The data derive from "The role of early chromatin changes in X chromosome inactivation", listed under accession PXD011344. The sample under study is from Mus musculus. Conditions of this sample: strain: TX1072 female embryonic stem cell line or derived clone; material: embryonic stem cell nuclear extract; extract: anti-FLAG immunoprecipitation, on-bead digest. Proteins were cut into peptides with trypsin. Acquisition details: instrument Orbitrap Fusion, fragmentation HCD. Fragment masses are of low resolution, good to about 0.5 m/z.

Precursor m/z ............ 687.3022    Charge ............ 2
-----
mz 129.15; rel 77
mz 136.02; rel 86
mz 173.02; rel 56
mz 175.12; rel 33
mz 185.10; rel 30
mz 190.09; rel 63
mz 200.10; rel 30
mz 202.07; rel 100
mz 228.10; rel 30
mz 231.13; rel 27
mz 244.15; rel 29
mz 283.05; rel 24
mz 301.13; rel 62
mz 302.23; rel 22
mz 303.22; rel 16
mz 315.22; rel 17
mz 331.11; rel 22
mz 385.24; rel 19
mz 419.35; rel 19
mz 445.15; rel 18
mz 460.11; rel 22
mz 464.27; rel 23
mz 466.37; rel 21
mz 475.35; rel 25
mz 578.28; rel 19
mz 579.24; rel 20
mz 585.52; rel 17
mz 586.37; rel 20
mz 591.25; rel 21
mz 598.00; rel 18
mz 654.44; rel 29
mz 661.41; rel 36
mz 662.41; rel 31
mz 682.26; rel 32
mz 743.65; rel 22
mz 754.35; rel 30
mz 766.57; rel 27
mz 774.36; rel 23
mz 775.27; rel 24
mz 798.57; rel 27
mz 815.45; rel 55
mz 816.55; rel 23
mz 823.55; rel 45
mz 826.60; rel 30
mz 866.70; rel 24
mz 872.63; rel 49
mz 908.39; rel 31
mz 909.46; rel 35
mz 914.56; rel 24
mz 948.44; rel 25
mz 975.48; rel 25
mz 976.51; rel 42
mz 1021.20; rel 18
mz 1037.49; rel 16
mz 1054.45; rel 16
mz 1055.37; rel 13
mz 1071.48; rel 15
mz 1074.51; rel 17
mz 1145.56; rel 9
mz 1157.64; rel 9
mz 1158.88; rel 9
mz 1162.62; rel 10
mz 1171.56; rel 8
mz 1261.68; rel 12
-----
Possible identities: {"SNVYNSQDYLNG": "confident"}
Chemical formula: C58H84N16O23
Precursor mass error: +0.2 ppm
Cleavages seen: 7 of 11
Organism: Mus musculus
Observed mass: 1372.590 Da
Order not shown by the fragments: S1-N2, S6-D8, N11-G12
Identified fragments:
190.09 → y2
466.37 → y4
202.07 → b2
301.13 → b3
464.27 → b4
578.28 → b5
908.39 → b8
1071.48 → b9
185.10 → b2-NH3
283.05 → b3-H2O
775.27 → b7-H2O
1054.45 → b9-NH3
136.02 → immonium Y
1055.37 → b9-NH3 isotope